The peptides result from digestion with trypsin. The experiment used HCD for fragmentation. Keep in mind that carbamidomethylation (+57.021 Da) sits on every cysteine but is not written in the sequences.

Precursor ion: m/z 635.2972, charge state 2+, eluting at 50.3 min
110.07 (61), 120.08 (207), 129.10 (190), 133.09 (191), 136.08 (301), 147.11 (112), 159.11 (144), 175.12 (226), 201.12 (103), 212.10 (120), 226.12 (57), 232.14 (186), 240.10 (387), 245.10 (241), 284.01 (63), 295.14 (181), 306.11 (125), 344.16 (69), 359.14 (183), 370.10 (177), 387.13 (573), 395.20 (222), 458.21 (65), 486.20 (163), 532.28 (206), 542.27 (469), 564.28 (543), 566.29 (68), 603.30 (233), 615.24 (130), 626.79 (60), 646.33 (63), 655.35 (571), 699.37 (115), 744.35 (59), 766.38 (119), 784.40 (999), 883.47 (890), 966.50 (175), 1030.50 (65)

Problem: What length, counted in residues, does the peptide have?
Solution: Residues: 10.

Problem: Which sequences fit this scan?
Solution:
1. (+43.01)-N(+0.98)PMVELFYGR 0.99

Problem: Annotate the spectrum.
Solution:
- imm(F), 120.08
- imm(Y), 136.08
- y1, 175.12
- y2, 232.14
- a3, 359.14
- b3-17, 370.10
- b3, 387.13
- y3, 395.20
- a4, 458.21
- b4, 486.20
- y4, 542.27
- b5, 615.24
- p-17^2+, 626.79
- y5, 655.35
- y6, 784.40
- y7, 883.47

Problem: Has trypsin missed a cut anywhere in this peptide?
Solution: No.

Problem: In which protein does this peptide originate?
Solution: Ubiquitin carboxyl-terminal hydrolase 25 (USP25, Q9UHP3), residues 293 to 302.

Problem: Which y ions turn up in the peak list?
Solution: y1, y2, y3, y4, y5, y6 and y7.

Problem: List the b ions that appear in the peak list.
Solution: b3, b4 and b5.